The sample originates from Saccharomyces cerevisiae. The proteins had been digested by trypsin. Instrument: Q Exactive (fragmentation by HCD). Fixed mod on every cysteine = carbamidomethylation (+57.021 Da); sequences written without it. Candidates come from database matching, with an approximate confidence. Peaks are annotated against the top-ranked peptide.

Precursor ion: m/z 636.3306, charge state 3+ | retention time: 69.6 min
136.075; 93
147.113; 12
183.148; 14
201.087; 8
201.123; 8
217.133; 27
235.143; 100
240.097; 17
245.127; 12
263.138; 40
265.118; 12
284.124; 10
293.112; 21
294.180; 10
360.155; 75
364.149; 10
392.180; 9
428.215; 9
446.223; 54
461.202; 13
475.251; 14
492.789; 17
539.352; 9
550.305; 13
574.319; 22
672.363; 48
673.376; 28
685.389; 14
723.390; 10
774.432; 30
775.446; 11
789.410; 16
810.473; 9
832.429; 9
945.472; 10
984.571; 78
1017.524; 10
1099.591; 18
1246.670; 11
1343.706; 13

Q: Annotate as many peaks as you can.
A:
- Imm-Y, 136.075
- y1, 147.113
- int. EA, 201.087
- int. TV, 201.123
- a2, 235.143
- b2-H2O, 245.127
- b2, 263.138
- int. YE-CO, 265.118
- int. YE, 293.112
- int. PFD, 360.155
- int. YEA, 364.149
- b3, 392.180
- y4-H2O, 428.215
- y4, 446.223
- int. TPFD, 461.202
- y9++, 492.789
- int. PITVK, 539.352
- y10++, 550.305
- y5, 574.319
- y12++, 672.363
- y7, 774.432
- y9, 984.571
- y10, 1099.591
- y11, 1246.670
- y12, 1343.706

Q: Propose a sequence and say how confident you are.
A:
* VYEATPFDPITVKPSDK (secure, 99%)

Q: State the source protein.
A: Histone deacetylase RPD3 (RPD3, P32561), residues 2 to 18.

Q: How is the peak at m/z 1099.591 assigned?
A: The identity of the m/z 1099.591 peak is y10: the last 10 residues (DPITVKPSDK), charge 1+.